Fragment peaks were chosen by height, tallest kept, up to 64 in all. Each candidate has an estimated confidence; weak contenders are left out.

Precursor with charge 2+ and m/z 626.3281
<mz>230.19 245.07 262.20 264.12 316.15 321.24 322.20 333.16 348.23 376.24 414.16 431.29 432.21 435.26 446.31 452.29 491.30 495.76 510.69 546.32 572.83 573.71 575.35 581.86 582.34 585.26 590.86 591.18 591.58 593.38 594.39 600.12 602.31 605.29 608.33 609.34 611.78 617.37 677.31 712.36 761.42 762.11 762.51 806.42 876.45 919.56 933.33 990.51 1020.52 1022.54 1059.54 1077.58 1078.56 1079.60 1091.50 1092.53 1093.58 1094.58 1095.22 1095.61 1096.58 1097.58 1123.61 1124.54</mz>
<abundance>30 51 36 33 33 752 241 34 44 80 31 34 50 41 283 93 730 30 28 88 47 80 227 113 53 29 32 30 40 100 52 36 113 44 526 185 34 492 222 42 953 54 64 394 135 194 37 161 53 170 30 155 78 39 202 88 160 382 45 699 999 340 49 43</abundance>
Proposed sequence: [TMTpro]-ADGEEIASR [very strong, 99%]
PTMs: a TMTpro tag on the N-terminus; Molecular formula: C45[13C]7H87N13[15N]2O20; Error: -0.9 ppm; Intensity explained: 40%; Cleavages seen: 7 of 8; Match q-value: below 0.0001; Protein: Metallo-beta-lactamase family protein (KY5_8079, A0A291QNF4); Protein positions: 252-260; Stretches of unproven order: G3-E4
Marked peaks: y2-17 245.07 | y2 262.20 | y3-17 316.15 | y3 333.16 | a1 348.23 | b1 376.24 | y4 446.31 | b2 491.30 | y5 575.35 | prec-18^2 617.37 | b4 677.31 | y7 761.42 | b5 806.42 | y8 876.45 | b6 919.56 | b7 990.51 | b8-18 1059.54 | b8 1077.58 | b8 isotope 1078.56

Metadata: Sampled organism(s): Streptomyces formicae. Experimental condition: material: whole-cell biomass; medium: SFM agar; time: 5 days growth. The protein sample was treated with trypsin for digestion. Mass spectrometer: Orbitrap Eclipse. Fragmentation method: CID. Low-resolution MS/MS; allow 0.5 m/z on fragment masses.